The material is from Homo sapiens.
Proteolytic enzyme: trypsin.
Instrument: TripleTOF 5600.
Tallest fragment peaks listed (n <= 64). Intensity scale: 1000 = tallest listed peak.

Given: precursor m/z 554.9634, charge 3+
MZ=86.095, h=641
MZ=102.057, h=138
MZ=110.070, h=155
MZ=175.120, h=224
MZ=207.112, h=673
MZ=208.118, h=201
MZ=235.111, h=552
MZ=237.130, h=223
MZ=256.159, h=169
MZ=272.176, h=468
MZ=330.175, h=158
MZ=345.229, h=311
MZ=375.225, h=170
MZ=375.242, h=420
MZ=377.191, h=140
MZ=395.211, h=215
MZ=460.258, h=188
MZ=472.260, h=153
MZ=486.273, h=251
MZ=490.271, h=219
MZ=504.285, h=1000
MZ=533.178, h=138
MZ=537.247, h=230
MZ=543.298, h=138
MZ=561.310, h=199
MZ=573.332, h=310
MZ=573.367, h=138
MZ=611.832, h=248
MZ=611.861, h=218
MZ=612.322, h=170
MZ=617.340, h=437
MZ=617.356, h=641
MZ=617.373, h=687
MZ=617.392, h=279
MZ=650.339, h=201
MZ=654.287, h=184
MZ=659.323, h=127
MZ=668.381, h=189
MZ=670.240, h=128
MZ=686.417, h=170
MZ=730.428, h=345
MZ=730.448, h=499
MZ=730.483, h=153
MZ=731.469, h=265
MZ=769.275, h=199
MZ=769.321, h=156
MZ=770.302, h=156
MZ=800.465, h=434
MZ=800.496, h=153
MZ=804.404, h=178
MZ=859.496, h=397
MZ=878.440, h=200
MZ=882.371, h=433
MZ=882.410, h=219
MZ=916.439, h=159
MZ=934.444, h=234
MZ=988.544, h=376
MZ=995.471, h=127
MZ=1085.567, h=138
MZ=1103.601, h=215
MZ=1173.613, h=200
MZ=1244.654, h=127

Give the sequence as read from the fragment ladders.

The neutral mass calculated from the precursor m/z 554.9634 and charge 3+ is 1661.868 Da.

y fragments, read from the C-terminus, starting with one water and one proton (19.018):
y1 175.120: +156.102 = R
y3 375.242: +200.122 = a gap that fits L/I + S, or T + V (order open)
y4 504.285: +129.043 = E
y5 617.356: +113.071 = L/I
y6 730.448: +113.092 = L/I
y7 859.496: +129.048 = E
y8 988.544: +129.048 = E
y10 1173.613: +185.069 = a gap that fits A + N, or G + Q (order open)
y11 1244.654: +71.041 = A
MH+ - last y ion: 418.22 = an open gap

From the N-terminus, the b series, with one proton (1.007) as its origin:
b2 235.111: +234.104 = a gap that fits A + Y, or F + S, or H + P (order open)
b ion 490.271: +255.160 = a gap that fits R + V (order open)
b ion 561.310: +71.039 = A
b ion 804.404: +243.094 = a gap that fits D + Q, or E + N, or G + W (order open)

Across the two ladders, b 235.111 to the complement of y 1244.654: 184.12 = a gap that fits A + L/I (order open)
Across the two ladders, b 561.310 to the complement of y 988.544: 114.03 = N

Putting the steps together: [234.104][184.12]AANEELLE[200.122]R. This is not a full sequence. L stands for leucine or isoleucine, which have the same mass.

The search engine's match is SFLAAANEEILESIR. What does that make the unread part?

- SF: calculated 234.100, observed 234.104
- LA: calculated 184.121, observed 184.12
- SI: calculated 200.116, observed 200.122
Its calculated mass is 1661.862 Da, and the precursor gives 1661.868.

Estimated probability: 0.99
Interpreted peaks:
504.285  y4
207.112  a2
86.095  immonium L/I
617.356  y5
235.111  b2
730.448  y6
375.242  y3
859.496  y7
988.544  y8
486.273  y4-H2O
175.120  y1
490.271  b5
1173.613  y10
561.310  b6
804.404  b8
330.175  b3-H2O
472.260  b5-H2O
1085.567  y9-NH3
102.057  immonium E
543.298  b6-H2O
1244.654  y11